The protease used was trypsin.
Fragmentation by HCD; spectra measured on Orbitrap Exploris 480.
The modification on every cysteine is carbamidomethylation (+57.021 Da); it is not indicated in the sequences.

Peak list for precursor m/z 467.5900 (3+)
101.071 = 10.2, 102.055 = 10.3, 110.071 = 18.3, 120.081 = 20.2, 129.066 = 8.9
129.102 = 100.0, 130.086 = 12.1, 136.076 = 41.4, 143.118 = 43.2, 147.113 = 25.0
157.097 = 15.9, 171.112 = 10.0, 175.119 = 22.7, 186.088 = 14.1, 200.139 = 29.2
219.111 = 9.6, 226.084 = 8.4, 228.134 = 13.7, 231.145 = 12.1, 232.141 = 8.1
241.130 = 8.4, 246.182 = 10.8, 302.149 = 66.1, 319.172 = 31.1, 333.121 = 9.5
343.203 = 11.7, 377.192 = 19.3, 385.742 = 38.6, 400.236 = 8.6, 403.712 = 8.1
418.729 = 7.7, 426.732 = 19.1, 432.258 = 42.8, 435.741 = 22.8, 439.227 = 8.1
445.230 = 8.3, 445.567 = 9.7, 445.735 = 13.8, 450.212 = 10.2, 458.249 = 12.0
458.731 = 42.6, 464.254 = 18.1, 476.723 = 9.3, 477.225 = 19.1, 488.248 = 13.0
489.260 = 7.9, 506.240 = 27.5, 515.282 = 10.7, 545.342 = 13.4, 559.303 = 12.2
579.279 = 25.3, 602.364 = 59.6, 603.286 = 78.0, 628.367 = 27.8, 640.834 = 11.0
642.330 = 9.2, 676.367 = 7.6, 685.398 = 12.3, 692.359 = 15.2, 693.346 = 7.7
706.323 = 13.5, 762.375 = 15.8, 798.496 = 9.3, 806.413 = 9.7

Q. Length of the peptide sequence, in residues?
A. 12 residues.

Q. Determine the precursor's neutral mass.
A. In daltons, 1399.748, from (m/z − 1.00728) × 3.

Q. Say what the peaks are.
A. {"y1": 175.119, "y3": 377.192, "y4": 506.240, "y5": 603.286, "y5^2+": 302.149, "b2": 171.112, "b6": 685.398, "b6^2+": 343.203, "a2": 143.118, "internal KKEE": 515.282, "E immonium": 102.055}

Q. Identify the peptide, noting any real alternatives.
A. GLKKEELPEMAR (99%)

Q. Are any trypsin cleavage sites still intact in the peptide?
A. Count: 2. Location: after K3 and K4.

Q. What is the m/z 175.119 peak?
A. m/z 175.119 corresponds to y1, i.e. the last residue (R), charge 1+.

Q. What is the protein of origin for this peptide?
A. NADPH dehydrogenase (namA, A0A6N2R885, Bacteroides intestinalis), residues 132 to 143; the same sequence is also encoded elsewhere (other genes: 4).

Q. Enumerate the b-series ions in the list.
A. b2 and b6.